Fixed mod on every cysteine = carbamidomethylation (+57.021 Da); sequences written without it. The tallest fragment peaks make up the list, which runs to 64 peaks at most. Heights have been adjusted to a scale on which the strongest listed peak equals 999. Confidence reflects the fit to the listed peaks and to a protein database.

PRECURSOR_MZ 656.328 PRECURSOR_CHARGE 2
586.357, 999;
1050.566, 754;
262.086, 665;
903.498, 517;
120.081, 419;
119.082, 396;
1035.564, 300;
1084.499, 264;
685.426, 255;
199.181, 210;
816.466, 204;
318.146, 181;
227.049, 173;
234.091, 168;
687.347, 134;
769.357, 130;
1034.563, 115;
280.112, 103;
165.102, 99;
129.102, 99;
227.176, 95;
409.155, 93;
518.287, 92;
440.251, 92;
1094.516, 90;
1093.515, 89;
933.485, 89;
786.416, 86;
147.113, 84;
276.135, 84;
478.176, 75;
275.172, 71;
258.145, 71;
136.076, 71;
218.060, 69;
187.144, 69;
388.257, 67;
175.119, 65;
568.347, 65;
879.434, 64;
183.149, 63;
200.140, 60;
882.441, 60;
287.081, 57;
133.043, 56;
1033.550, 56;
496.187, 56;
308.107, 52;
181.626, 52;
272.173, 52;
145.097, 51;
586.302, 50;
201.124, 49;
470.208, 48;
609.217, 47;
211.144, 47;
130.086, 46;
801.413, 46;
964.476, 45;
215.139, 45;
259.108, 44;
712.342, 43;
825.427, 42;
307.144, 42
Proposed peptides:
1. TCFSMVPTLQK, confident
Mods: only the fixed ones | Elemental formula: C57H94N14O17S2 | Calculated mass: 1310.6363 Da | Matched intensity: 58% | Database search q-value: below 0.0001 | Measured neutral mass: 1310.641 Da
Explained peaks: y5 at 586.357, y9 at 1050.566, b2 at 262.086, y8 at 903.498, Imm-F at 120.081, y6 at 685.426, y7 at 816.466, a2 at 234.091, internal-CF-CO at 280.112, y1-H2O at 129.102, b3 at 409.155, internal-PTLQ at 440.251, y1 at 147.113, b4-H2O at 478.176, y2 at 275.172, y2-NH3 at 258.145, internal-TL-CO at 187.144, y3 at 388.257, y5-H2O at 568.347, Imm-C(cam) at 133.043, y9-NH3 at 1033.550, b4 at 496.187, internal-CF at 308.107, b5-H2O at 609.217, y1-NH3 at 130.086, internal-TL at 215.139

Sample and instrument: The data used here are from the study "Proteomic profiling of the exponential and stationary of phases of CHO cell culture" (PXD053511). The biological material was derived from Cricetulus griseus. Conditions of this sample: strain: CHO-K1GS (non-antibody producing); material: cell pellet; medium: CD FortiCHO with 4 mM L-glutamine; treatment: cycloheximide before harvest; dose: 100 µg/ml for 5 min; time: 96 h (exponential phase). Proteins were digested with trypsin. Spectra were acquired by HCD fragmentation; the instrument was Orbitrap Eclipse.